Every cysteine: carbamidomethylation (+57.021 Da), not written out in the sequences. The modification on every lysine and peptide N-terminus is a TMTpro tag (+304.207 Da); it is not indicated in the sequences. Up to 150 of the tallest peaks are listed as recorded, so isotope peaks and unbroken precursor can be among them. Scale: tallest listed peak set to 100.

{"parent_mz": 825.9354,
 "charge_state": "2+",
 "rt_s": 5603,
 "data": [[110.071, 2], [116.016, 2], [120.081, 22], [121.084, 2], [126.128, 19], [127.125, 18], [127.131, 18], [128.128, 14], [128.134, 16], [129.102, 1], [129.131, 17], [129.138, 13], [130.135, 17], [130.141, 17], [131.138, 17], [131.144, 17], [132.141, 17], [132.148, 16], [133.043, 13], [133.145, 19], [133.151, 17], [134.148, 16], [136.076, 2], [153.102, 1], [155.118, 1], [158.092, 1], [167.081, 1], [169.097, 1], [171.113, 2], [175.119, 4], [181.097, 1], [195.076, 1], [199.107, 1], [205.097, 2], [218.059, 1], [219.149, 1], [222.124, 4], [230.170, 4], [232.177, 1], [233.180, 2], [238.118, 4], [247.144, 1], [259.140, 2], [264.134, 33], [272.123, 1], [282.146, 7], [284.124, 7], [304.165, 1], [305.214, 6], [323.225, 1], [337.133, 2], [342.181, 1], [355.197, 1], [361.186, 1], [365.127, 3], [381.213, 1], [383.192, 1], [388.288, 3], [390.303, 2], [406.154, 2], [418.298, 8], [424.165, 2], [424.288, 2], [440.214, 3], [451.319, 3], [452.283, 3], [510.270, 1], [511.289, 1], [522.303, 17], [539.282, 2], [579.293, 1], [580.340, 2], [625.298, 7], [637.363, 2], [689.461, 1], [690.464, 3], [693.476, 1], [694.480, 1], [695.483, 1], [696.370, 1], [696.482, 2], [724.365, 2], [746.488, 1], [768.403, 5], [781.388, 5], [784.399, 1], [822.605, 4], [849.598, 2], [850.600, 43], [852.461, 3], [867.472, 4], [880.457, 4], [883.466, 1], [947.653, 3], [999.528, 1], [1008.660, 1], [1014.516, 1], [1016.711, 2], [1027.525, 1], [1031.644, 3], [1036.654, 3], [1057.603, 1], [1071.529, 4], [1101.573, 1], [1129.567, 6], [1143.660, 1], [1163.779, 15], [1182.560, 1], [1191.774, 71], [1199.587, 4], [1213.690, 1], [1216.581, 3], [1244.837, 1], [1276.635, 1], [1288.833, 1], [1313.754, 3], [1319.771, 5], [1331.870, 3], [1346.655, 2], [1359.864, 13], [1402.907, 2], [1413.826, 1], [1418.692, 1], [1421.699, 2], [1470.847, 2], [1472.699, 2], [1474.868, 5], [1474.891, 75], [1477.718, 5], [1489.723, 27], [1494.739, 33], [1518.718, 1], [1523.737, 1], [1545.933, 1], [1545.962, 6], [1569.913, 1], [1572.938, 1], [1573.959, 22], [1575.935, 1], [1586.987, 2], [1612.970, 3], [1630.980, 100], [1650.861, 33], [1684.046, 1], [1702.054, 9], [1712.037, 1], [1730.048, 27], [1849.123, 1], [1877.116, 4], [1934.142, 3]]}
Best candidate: FQGMVFDFVTR (prob. 90%)
Calculated monoisotopic mass: 1649.8560 Da
Mass error: +0.1 ppm
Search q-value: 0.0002
Order not fixed by the main ion series: F6-D7, V9-T10
What each peak is:
  120.081 imm(F)
  121.084 imm(F)+i
  126.128 reporter ion
  127.125 reporter ion
  127.131 reporter ion
  128.128 reporter ion
  128.134 reporter ion
  129.131 reporter ion
  129.138 reporter ion
  130.135 reporter ion
  130.141 reporter ion
  131.138 reporter ion
  131.144 reporter ion
  132.141 reporter ion
  132.148 reporter ion
  133.145 reporter ion
  133.151 reporter ion
  134.148 reporter ion
  158.092 y1-NH3
  175.119 y1
  259.140 y2-NH3
  305.214 tag ion
  424.288 a1
  452.283 b1
  522.303 y4
  580.340 b2
  637.363 b3
  768.403 b4
  784.399 y6
  867.472 b5
  883.466 y7
  1014.516 y8
  1071.529 y9
  1101.573 a7
  1129.567 b7
  1182.560 y10-NH3
  1199.587 y10
  1276.635 b8
  1650.861 precursor

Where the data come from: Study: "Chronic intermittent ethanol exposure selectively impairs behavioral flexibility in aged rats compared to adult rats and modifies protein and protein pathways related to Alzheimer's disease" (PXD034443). Species of origin: Rattus norvegicus. Cleavage enzyme: trypsin. Instrument: Q Exactive HF.